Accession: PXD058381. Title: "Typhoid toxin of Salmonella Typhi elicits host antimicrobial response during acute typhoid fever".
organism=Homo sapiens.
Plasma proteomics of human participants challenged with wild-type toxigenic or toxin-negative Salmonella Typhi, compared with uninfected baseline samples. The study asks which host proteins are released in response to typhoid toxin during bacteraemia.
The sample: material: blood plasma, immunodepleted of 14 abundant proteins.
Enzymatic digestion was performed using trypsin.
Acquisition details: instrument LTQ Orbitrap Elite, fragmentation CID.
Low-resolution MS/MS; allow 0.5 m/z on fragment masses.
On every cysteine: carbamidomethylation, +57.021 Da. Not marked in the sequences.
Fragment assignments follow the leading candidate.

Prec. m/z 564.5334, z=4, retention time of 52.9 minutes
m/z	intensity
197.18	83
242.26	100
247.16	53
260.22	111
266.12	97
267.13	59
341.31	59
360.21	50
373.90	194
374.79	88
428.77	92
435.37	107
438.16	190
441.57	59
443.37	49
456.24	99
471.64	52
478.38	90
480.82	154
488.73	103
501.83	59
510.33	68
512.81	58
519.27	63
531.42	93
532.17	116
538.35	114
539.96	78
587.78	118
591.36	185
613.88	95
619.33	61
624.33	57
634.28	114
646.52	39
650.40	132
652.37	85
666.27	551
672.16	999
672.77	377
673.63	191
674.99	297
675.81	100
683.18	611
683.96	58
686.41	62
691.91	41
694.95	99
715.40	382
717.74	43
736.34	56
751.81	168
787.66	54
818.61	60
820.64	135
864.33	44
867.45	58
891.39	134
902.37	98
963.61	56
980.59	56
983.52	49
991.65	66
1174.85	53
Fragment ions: 531.42 (y4), 266.12 (y4^2), 373.90 (y6^2 +TN), 683.18 (y11^2), 751.81 (y12^2 +H), 672.16 (y16^3), 242.26 (b2 +LK), 591.36 (b5 +SFD), 891.39 (b7 +YH), 510.33 (b8^2 +Q), 666.27 (y16-H2O^3), 736.34 (b6-H2O), 624.33 (b10-H2O^2)
Assignment: LKSFDYHQFVDETNDKIR
Est. probability: 0.99
Mods: none; Monoisotopic mass: 2254.1018 Da; Precursor mass error: +1.2 ppm; Cleavages seen: 7 of 17; Neutral mass: 2254.104 Da; Stretches of unproven order: L1-K2, S3-D5, F9-E12, T13-N14, D15-R18